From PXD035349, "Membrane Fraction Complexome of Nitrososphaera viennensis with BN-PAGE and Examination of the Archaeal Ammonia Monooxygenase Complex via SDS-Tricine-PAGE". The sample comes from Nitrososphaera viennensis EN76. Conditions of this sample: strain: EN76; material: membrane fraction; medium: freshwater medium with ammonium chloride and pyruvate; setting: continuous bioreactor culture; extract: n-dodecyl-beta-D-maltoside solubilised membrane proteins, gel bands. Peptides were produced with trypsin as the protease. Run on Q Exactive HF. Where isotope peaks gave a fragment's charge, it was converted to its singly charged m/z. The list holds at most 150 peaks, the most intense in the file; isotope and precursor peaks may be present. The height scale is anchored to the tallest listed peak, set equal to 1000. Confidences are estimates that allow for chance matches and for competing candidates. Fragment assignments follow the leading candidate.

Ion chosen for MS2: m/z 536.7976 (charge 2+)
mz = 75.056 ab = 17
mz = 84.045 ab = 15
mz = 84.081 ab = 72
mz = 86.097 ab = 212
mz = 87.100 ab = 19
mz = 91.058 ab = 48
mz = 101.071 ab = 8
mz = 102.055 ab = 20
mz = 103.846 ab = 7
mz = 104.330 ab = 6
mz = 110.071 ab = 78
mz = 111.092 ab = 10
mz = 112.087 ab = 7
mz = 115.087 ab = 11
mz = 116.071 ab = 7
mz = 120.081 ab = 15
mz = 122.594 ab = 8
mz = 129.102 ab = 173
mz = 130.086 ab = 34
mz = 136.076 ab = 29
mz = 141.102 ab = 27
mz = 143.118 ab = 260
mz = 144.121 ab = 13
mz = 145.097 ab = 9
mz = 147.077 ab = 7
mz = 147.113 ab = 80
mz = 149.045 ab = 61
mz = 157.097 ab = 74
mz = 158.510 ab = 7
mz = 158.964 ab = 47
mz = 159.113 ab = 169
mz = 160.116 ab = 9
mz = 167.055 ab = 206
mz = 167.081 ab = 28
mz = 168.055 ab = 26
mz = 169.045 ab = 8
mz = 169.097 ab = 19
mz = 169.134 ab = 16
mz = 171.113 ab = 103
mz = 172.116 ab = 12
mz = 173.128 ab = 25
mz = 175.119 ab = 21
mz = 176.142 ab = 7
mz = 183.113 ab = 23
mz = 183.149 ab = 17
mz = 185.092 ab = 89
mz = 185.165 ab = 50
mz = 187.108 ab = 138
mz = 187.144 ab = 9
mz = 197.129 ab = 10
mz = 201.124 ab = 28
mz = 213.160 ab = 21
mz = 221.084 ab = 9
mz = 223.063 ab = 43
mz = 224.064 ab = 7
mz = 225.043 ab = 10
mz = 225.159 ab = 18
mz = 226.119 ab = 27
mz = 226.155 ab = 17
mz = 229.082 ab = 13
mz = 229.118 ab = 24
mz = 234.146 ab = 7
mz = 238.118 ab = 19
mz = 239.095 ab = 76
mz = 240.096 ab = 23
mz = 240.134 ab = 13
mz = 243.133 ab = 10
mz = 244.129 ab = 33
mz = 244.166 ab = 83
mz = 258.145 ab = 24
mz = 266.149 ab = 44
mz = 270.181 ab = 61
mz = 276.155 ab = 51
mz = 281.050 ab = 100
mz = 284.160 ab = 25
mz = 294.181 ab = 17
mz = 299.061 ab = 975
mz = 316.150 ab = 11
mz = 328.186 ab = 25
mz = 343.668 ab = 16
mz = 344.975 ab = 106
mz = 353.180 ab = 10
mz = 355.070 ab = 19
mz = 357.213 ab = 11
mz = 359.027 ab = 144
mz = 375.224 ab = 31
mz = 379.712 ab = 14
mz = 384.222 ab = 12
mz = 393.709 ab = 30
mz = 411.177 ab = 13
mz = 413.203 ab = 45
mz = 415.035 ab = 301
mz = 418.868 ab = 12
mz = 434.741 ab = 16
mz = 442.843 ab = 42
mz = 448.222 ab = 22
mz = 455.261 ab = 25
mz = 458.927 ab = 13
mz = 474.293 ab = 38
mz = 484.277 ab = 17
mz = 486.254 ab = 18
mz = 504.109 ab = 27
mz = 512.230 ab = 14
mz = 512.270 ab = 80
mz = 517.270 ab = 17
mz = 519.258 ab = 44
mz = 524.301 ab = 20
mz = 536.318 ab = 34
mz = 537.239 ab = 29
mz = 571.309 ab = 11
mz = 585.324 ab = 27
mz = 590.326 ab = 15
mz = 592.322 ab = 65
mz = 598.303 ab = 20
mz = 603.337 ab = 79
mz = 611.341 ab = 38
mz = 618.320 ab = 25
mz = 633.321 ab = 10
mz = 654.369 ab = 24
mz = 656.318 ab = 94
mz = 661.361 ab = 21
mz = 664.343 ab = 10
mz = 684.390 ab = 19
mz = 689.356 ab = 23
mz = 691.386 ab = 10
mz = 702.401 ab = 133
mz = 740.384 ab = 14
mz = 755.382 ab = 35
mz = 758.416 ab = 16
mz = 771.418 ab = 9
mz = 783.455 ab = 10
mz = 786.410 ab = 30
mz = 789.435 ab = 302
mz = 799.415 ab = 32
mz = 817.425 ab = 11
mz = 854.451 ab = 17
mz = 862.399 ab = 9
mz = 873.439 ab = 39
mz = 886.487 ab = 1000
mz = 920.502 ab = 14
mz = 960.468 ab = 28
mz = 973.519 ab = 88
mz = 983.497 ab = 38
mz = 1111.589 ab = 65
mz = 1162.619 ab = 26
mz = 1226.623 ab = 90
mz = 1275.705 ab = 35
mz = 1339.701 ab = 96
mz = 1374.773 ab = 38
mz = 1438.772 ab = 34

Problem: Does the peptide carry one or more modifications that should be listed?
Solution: No, nothing to report.

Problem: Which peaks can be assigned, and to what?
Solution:
| m/z | ion |
|---|---|
| 147.113 | y1 |
| 276.155 | y2 |
| 375.224 | y3 |
| 474.293 | y4 |
| 603.337 | y5 |
| 702.401 | y6 |
| 789.435 | y7 |
| 886.487 | y8 |
| 973.519 | y9 |
| 187.108 | b2 |
| 284.160 | b3 |
| 129.102 | y1-H2O |
| 130.086 | y1-NH3 |
| 258.145 | y2-H2O |
| 357.213 | y3-H2O |
| 585.324 | y5-H2O |
| 684.390 | y6-H2O |
| 771.418 | y7-H2O |
| 434.741 | y8-H2O++ |
| 169.097 | b2-H2O |
| 266.149 | b3-H2O |
| 353.180 | b4-H2O |
| 159.113 | a2 |
| 316.150 | int(SVE) |
| 328.186 | int(VEV) |
| 413.203 | int(PSVE) |
| 512.270 | int(PSVEV) |
| 611.341 | int(PSVEVV) |
| 84.045 | immonium E-H2O |
| 84.081 | immonium K-NH3 |
| 102.055 | immonium E |
| 160.116 | a2 iso1 |

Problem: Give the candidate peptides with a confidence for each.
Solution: VSPSVEVVEK - confident, 99%

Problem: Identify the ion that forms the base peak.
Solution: The ion observed at m/z 886.487 is y8. It represents the last 8 residues (PSVEVVEK), charge 1+.

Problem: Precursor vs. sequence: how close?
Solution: With a calculated m/z of 536.7979, the error comes to -0.5 ppm.